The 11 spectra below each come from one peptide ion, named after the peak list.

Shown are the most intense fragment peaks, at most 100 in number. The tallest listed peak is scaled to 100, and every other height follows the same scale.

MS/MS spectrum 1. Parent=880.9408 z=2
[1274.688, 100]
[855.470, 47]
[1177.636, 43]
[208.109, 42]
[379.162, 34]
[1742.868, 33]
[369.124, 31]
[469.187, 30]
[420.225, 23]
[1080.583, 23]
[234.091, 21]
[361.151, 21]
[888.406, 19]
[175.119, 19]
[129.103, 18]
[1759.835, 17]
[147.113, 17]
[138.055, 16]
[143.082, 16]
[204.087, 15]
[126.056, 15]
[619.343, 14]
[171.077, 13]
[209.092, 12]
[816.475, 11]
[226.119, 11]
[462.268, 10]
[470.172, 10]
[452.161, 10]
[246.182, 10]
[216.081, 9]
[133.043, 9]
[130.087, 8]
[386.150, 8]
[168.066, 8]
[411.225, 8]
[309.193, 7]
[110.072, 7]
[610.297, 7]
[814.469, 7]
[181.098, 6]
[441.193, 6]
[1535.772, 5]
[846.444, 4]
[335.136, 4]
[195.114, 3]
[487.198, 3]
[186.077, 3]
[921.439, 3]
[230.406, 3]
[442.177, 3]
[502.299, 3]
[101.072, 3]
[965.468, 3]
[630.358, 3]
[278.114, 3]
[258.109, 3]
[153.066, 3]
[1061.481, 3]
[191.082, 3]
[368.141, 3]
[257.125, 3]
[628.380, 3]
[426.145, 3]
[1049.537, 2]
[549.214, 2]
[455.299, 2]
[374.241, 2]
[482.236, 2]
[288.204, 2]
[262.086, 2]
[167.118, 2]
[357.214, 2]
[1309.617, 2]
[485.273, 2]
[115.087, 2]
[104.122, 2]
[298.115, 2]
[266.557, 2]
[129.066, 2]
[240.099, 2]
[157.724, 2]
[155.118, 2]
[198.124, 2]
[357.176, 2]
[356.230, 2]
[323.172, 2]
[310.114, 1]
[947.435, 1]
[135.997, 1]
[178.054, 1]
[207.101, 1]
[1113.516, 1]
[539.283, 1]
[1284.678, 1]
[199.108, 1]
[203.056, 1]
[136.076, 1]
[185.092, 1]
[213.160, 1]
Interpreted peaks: 101.072 a(1) | 110.072 H immonium | 129.103 y(1)-H2O | 130.087 y(1)-NH3 | 133.043 C(cam) immonium | 147.113 y(1) | 198.124 a(2) | 208.109 b(2)-H2O | 209.092 b(2)-NH3 | 226.119 b(2) | 246.182 y(2) | 323.172 internal-PPQ | 356.230 y(3)-H2O | 357.214 y(3)-NH3 | 368.141 b(3)-H2O | 369.124 b(3)-NH3 | 374.241 y(3) | 386.150 b(3) | 469.187 b(4)-H2O | 470.172 b(4)-NH3 | 485.273 y(4)-NH3 | 487.198 b(4) | 502.299 y(4) | 1113.516 b(10)-NH3 | 1274.688 y(11) | 1535.772 y(13)
Peptide: QPC(+57.02)TAPPQLHEQQVK
How sure: probable
Next best: QPC(+57.02)TPAPQLHEQQVK [unlikely]
The peaks leave doubt about the order of one residue pair.
Monoisotopic mass: 1759.8676 Da | Source protein: Cornifin-B (Sprr1b, Q62267) | Protein positions: 8-22

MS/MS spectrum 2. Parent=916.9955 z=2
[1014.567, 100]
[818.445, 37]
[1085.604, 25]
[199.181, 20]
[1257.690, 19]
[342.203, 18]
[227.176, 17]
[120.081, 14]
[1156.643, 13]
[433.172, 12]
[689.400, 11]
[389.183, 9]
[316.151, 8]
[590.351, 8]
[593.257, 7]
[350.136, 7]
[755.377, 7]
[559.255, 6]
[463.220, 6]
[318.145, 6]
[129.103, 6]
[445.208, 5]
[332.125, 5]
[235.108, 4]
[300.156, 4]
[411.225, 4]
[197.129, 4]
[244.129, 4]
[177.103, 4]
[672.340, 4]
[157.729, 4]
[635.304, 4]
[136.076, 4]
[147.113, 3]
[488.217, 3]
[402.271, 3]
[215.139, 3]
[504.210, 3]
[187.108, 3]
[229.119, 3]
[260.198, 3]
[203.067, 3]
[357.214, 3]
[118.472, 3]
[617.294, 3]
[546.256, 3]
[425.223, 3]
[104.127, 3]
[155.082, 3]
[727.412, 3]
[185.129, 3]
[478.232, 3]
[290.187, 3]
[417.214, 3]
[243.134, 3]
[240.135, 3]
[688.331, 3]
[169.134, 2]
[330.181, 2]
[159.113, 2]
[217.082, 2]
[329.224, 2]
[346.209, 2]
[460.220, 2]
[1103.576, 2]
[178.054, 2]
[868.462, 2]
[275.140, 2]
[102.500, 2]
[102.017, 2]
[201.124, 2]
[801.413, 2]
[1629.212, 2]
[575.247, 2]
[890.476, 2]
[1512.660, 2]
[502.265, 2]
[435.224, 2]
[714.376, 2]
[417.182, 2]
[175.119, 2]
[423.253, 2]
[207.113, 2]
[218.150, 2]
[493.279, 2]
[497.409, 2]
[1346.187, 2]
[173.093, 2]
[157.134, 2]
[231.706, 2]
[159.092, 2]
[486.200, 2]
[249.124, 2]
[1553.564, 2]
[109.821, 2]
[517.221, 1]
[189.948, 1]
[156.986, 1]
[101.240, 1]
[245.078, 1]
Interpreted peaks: 120.081 F immonium | 129.103 y(1)-H2O | 147.113 y(1) | 155.082 internal-TA-H2O | 157.134 internal-AL-CO | 169.134 internal-PV-CO | 173.093 internal-TA | 185.129 internal-AL | 197.129 internal-PV | 199.181 a(2) | 201.124 internal-LD-CO | 203.067 internal-DS | 207.113 internal-SF-CO | 227.176 b(2) | 229.119 internal-LD | 235.108 internal-SF | 240.135 internal-AAP | 244.129 internal-TAA | 249.124 internal-FT | 260.198 y(2) | 316.151 internal-LDS | 332.125 internal-DSF-H2O | 342.203 b(3) | 350.136 internal-DSF | 357.214 internal-TAAL | 402.271 y(4) | 411.225 b(4)-H2O | 417.182 internal-PMST | 425.223 internal-PVPM | 463.220 internal-LDSF | 488.217 internal-PMSTA | 559.255 internal-PMSTAA | 590.351 y(6) | 801.413 b(8)-H2O | 818.445 y(8) | 1014.567 y(10) | 1085.604 y(11) | 1156.643 y(12) | 1257.690 y(13)
Peptide: ILDSFTAAPVPMSTAALK
How sure: confident
Monoisotopic mass: 1831.9754 Da | Source protein: Protein SON (Son, Q9QX47) | Protein positions: 238-255

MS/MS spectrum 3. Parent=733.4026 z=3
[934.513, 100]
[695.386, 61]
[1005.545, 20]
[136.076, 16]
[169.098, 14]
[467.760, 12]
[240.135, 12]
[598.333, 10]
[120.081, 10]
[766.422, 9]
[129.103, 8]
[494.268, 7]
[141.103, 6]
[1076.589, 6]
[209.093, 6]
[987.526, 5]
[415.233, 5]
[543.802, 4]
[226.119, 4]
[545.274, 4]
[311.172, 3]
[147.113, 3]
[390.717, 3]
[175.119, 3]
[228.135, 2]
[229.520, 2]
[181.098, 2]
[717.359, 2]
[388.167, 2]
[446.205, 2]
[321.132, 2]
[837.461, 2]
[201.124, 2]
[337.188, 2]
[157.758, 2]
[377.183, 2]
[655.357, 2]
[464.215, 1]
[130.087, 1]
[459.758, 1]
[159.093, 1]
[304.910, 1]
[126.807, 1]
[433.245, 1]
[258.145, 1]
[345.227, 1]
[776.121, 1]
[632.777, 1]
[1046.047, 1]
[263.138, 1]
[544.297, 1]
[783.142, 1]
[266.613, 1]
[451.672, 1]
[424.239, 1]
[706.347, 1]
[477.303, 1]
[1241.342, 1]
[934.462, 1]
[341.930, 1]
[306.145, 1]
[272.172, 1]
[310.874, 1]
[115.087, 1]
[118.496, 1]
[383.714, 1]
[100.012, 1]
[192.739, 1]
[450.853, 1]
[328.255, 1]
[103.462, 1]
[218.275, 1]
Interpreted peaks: 141.103 internal-PA-CO | 169.098 internal-PA | 175.119 y(1) | 209.093 b(2)-NH3 | 226.119 b(2) | 240.135 internal-AAP | 258.145 internal-ASV | 272.172 y(2) | 306.145 b(3)-NH3 | 311.172 internal-AAPA | 337.188 internal-PAAP | 377.183 b(4)-NH3 | 383.714 y(8)(2+) | 464.215 b(5)-NH3 | 467.760 y(10)(2+) | 494.268 y(11)-H2O(2+) | 598.333 y(6) | 695.386 y(7) | 766.422 y(8) | 837.461 y(9) | 934.513 y(10) | 1005.545 y(11) | 1076.589 y(12)
Peptide: QPPASVATLASVAAPAAPPASAPR
How sure: probable
Monoisotopic mass: 2197.1855 Da | Source protein: Splicing factor, arginine/serine-rich 19 (Scaf1, Q5U4C3) | Protein positions: 410-433

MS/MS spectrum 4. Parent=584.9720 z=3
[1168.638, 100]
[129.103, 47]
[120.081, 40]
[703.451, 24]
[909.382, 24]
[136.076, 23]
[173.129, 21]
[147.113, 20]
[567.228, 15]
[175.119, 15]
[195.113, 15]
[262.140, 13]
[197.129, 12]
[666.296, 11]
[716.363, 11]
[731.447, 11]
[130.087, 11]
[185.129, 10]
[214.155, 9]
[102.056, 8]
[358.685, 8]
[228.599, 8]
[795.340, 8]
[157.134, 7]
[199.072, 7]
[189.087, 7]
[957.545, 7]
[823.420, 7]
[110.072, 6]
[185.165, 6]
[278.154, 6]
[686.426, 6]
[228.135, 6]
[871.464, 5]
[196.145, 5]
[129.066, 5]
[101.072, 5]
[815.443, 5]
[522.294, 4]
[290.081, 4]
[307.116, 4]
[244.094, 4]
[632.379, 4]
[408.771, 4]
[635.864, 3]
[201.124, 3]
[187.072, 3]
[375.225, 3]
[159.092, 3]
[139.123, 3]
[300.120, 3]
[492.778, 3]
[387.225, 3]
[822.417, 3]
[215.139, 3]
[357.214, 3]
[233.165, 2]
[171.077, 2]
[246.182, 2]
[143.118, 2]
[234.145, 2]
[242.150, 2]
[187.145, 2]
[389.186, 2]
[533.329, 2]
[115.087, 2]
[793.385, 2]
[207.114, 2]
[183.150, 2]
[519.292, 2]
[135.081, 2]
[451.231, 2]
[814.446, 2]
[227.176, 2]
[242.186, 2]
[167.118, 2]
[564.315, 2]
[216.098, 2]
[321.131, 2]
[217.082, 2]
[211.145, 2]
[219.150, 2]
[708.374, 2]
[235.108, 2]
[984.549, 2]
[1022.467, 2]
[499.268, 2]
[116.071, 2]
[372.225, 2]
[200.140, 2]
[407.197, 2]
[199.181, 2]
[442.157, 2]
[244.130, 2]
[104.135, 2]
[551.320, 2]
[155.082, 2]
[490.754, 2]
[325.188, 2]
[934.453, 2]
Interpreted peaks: 102.056 E immonium | 120.081 F immonium | 129.103 y(1)-H2O | 130.087 y(1)-NH3 | 147.113 y(1) | 244.130 b(2) | 278.154 y(2) | 357.214 internal-DKL | 372.225 b(3) | 389.186 y(3)-H2O | 407.197 y(3) | 567.228 y(4) | 632.379 b(5) | 666.296 y(5) | 703.451 a(6) | 731.447 b(6) | 795.340 y(6) | 909.382 y(7) | 1022.467 y(8)
Peptide: KDKLFVINEVC(+57.02)EMK
How sure: confident
Monoisotopic mass: 1751.8950 Da | Source protein: Ribosome biogenesis protein BRX1 homolog (Brix1, Q9DCA5) | Protein positions: 97-110

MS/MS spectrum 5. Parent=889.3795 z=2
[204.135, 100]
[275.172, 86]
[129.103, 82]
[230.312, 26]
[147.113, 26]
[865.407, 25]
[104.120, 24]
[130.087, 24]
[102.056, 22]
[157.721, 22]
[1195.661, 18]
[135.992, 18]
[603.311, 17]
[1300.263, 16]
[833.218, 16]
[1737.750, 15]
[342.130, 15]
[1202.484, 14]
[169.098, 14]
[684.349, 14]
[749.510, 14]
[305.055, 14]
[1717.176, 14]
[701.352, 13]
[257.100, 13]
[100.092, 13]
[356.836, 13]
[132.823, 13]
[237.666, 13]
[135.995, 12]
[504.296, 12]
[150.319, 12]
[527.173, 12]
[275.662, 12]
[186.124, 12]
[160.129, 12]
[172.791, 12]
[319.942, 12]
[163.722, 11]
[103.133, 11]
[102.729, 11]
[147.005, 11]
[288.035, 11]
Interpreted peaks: 102.056 E immonium | 129.103 y(1)-H2O | 130.087 y(1)-NH3 | 147.113 y(1) | 186.124 y(2)-H2O | 204.135 y(2) | 275.172 y(3) | 527.173 b(5) | 603.311 y(6) | 865.407 y(8)
Peptide: (-17.03)-QNEDGEEKFDAEQAGK
How sure: probable
Monoisotopic mass: 1776.7439 Da | Source protein: ATP-dependent RNA helicase DDX24 (Ddx24, Q9ESV0) | Protein positions: 353-368

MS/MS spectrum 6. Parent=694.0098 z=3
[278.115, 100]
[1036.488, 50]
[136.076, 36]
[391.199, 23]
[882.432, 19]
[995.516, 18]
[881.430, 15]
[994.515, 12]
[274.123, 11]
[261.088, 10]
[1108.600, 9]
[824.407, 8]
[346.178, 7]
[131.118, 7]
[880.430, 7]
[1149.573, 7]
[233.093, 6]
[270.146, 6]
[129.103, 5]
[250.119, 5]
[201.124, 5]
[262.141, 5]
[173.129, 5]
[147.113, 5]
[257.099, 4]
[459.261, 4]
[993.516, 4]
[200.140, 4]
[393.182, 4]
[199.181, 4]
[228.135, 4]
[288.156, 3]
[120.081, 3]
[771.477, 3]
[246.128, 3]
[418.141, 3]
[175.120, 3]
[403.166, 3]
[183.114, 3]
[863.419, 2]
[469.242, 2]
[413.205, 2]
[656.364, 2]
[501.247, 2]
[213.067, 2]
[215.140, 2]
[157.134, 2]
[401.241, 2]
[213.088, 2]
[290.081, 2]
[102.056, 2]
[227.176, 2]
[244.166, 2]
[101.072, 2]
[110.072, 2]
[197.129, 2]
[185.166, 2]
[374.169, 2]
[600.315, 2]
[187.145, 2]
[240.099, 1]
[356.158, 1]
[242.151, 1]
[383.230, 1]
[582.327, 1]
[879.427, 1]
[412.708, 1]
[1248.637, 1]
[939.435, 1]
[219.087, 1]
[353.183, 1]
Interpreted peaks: 101.072 Q immonium | 102.056 E immonium | 110.072 H immonium | 136.076 Y immonium | 175.120 y(1) | 246.128 a(2) | 270.146 internal-STV-H2O | 274.123 b(2) | 288.156 internal-STV | 401.241 internal-LSTV | 403.166 b(3) | 412.708 y(6)(2+) | 413.205 internal-IPDS | 418.141 internal-C(+57.02)EQ | 501.247 y(3) | 600.315 y(4) | 824.407 y(6) | 863.419 b(15)-NH3(2+) | 939.435 y(7) | 1036.488 y(8) | 1149.573 y(9) | 1248.637 y(10)
Peptide: LC(+57.02)EQLSTVIPDSHVYYR
How sure: confident
Monoisotopic mass: 2079.0095 Da | Source protein: Ribosome production factor 1 (Rpf1, Q7TND5) | Protein positions: 159-175

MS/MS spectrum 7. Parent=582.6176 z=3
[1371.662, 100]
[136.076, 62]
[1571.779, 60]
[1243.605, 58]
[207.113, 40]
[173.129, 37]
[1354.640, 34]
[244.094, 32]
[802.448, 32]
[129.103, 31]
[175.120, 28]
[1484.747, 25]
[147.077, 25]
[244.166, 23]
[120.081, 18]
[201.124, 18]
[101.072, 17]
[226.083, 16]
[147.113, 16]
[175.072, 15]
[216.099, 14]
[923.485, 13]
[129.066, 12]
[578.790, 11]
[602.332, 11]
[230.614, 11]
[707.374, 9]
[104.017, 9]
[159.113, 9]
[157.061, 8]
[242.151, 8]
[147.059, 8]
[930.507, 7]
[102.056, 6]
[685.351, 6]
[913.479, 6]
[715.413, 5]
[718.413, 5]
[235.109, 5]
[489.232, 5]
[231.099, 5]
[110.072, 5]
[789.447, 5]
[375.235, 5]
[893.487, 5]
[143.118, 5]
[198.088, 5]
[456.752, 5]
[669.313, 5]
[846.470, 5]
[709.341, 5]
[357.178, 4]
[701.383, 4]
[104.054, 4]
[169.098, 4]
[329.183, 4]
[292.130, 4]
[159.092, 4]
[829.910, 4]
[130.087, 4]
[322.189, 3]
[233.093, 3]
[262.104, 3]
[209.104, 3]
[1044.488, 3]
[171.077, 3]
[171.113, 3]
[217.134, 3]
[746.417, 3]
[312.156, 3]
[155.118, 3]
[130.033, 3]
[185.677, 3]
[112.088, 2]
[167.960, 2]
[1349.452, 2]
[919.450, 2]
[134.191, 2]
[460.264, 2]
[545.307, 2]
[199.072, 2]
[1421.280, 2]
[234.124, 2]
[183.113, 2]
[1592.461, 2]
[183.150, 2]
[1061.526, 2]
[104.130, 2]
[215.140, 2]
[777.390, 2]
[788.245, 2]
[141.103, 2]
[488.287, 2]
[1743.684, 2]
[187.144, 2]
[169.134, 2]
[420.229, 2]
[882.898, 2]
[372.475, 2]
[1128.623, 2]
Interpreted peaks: 101.072 Q immonium | 102.056 E immonium | 104.054 M immonium | 110.072 H immonium | 112.088 R-NH3 immonium | 147.077 a(2) | 157.061 b(2)-H2O | 159.092 W immonium | 173.129 internal-SI-CO | 175.072 b(2) | 175.120 y(1) | 183.113 internal-SI-H2O | 198.088 internal-QS-H2O | 201.124 internal-SI | 216.099 internal-QS | 242.151 internal-IQ | 244.094 b(3)-H2O | 262.104 b(3) | 329.183 internal-SIQ | 357.178 b(4)-H2O | 420.229 y(6)(2+) | 460.264 y(3) | 578.790 y(8)(2+) | 709.341 y(5)-NH3 | 777.390 y(12)-H2O(2+) | 829.910 y(13)(2+) | 1243.605 y(9) | 1354.640 y(10)-NH3 | 1371.662 y(10) | 1484.747 y(11) | 1571.779 y(12)
Peptide: SSSIQSWMLHERER
How sure: confident
Monoisotopic mass: 1744.8315 Da

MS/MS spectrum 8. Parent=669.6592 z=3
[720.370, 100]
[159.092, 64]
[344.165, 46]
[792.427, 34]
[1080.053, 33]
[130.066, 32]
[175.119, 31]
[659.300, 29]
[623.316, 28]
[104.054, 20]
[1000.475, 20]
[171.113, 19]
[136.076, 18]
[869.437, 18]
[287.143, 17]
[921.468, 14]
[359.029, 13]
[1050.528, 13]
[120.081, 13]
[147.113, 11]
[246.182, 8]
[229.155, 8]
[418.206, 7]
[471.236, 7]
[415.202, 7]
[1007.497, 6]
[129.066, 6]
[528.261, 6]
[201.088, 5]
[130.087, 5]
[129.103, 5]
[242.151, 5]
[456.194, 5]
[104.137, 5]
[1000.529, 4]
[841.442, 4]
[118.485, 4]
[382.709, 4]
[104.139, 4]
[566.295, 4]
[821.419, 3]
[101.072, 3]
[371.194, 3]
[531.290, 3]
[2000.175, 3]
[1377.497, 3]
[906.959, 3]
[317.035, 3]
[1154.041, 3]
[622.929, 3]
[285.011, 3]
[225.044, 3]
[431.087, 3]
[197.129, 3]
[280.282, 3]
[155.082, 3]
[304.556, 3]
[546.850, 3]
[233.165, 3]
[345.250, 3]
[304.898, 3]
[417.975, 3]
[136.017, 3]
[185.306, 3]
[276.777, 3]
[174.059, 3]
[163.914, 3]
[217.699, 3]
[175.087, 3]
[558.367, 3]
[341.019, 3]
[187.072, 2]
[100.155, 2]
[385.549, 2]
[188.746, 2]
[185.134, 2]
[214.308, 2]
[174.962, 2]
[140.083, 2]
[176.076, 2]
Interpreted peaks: 104.054 M immonium | 136.076 Y immonium | 155.082 internal-PG | 159.092 W immonium | 171.113 b(2) | 175.119 y(1) | 471.236 b(4) | 528.261 b(5) | 566.295 y(4) | 623.316 y(5) | 659.300 b(6) | 720.370 y(6) | 821.419 y(7) | 841.442 a(8) | 869.437 b(8) | 1000.475 b(9) | 1007.497 y(8)
Peptide: AVYHGMPLMWTPGYLDR
How sure: confident
Monoisotopic mass: 2005.9543 Da | Source protein: Small ribosomal subunit protein mS27 (Mrps27, Q8BK72) | Protein positions: 242-258

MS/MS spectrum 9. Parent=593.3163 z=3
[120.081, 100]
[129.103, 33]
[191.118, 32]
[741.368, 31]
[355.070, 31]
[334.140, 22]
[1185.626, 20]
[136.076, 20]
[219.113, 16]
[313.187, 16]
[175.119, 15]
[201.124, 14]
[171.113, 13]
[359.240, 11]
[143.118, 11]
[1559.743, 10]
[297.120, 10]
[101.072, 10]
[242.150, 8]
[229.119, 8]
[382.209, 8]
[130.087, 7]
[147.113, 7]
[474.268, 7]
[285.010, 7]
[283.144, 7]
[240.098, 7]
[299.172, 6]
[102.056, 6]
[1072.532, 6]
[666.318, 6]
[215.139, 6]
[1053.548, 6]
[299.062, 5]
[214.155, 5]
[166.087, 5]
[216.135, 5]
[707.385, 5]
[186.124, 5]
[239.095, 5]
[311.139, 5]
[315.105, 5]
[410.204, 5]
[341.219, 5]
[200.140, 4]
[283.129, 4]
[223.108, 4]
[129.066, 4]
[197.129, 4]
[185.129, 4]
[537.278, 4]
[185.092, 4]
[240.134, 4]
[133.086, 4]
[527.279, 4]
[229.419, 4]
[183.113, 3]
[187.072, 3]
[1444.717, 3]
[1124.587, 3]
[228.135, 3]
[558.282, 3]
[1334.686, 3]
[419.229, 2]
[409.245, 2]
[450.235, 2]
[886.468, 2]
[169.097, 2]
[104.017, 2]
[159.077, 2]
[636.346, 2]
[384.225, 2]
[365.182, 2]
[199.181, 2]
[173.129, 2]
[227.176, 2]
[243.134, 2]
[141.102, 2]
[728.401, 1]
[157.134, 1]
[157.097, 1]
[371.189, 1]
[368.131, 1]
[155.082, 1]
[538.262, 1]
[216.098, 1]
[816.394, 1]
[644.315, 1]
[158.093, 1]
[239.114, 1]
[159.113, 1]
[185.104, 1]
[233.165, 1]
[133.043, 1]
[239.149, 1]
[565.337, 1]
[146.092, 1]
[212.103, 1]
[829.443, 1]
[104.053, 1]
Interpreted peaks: 101.072 a(1) | 102.056 E immonium | 239.114 b(2)-H2O | 240.098 b(2)-NH3 | 297.120 b(3)-NH3 | 371.189 y(6)(2+) | 410.204 b(4)-NH3 | 527.279 y(9)(2+) | 537.278 b(5)-H2O | 538.262 b(5)-NH3 | 636.346 b(6)-H2O | 644.315 y(5) | 707.385 b(7)-H2O | 741.368 y(6) | 1053.548 y(9) | 1124.587 y(10) | 1334.686 y(12)-NH3
Peptide: QQGLQVAPSKPGPWRE
How sure: probable
Monoisotopic mass: 1776.9271 Da | Source protein: ATP-dependent DNA helicase DDX31 (Ddx31, Q6NZQ2) | Protein positions: 672-687

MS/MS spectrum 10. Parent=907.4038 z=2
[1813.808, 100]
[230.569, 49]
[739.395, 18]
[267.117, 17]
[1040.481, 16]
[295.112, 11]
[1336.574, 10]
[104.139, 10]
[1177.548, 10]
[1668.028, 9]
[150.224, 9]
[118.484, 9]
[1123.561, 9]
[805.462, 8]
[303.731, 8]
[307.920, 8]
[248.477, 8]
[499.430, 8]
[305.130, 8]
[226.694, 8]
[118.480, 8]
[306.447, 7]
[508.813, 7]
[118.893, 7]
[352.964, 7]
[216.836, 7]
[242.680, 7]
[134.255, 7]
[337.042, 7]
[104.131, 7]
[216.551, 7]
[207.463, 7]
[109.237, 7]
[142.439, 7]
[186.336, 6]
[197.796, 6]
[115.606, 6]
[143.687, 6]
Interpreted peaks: 267.117 a(2) | 295.112 b(2) | 739.395 y(6) | 1040.481 y(9) | 1177.548 y(10) | 1813.808 precursor
Peptide: YMVENHGEDYKAMAR
How sure: probable
Monoisotopic mass: 1812.7923 Da | Source protein: Nucleolar protein 16 (Nop16, Q9CPT5) | Protein positions: 121-135

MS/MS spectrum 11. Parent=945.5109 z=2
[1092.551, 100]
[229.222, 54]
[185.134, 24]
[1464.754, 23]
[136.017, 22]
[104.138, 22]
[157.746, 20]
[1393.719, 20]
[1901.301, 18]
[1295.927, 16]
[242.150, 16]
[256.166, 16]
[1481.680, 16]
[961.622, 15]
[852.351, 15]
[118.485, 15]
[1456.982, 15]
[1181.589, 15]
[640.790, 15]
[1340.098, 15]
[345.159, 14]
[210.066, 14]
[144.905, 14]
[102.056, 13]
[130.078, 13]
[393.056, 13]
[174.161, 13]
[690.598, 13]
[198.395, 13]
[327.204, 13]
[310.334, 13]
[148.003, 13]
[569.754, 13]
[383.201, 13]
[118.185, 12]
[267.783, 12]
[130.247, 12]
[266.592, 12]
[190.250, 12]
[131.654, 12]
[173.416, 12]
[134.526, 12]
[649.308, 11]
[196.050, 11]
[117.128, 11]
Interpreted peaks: 242.150 internal-AAV | 256.166 b(3) | 327.204 b(4) | 1092.551 y(10) | 1393.719 y(13) | 1464.754 y(14)
Peptide: LAAAVATTVPFSATMSPVR
How sure: probable
Monoisotopic mass: 1889.0081 Da | Source protein: Oxysterol-binding protein-related protein 6 (Osbpl6, Q8BXR9) | Protein positions: 347-365

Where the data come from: Source species: Mus musculus. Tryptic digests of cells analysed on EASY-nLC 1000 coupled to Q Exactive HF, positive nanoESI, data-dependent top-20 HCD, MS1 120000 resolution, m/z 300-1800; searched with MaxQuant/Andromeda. Peptides were generated by digestion with trypsin. Spectra were acquired on Q Exactive HF. Fragments with a clear isotope pattern were recalculated as singly charged ions.